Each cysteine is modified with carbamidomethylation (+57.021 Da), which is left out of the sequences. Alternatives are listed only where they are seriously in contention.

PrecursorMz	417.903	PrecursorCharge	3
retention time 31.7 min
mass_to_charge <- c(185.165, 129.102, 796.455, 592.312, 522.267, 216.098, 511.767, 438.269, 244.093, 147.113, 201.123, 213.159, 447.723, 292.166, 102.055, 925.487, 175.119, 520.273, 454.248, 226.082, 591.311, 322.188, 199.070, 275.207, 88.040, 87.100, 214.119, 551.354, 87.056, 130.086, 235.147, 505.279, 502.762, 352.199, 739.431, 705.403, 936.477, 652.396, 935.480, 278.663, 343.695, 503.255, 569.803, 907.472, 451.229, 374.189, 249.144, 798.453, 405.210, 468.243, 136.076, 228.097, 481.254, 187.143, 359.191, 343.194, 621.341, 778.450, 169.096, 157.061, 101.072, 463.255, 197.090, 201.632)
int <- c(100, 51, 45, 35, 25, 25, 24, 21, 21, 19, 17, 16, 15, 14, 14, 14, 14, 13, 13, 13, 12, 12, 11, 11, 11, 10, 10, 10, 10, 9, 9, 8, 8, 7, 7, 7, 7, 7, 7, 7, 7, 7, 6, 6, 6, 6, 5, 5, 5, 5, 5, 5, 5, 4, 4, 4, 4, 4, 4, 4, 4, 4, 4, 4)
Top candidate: LVNEGSTIYKK
Estimated confidence: 0.99
PTMs: none
Elemental formula: C56H94N14O18
Calculated mass: 1250.6871 Da
Matched intensity: 56%
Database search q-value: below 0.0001
From protein: Choline dehydrogenase (BATR1942_13340, A0ABM5M0C2)
Neutral mass: 1250.687 Da
Peak assignments: a2 185.165 | y1-18 129.102 | y7 796.455 | int NE-28 216.098 | y3 438.269 | int NE 244.093 | y1 147.113 | b2 213.159 | int YK 292.166 | immonium E 102.055 | y9^2 520.273 | y8-18^2 454.248 | int NE-18 226.082 | y2 275.207 | int VN 214.119 | y4 551.354 | immonium N 87.056 | y1-17 130.086 | y6 739.431 | y5 652.396 | y10^2 569.803 | immonium Y 136.076 | int GSTI 359.191 | y7-18 778.450 | y8^2 463.255

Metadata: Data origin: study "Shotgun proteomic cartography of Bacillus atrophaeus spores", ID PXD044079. The specimen is from Bacillus atrophaeus ATCC 9372. Sample details: strain: ATCC 9372; material: spores; extract: SDS-PAGE single band, trypsin digest. Protein digestion was performed with trypsin. Spectra from Q Exactive HF.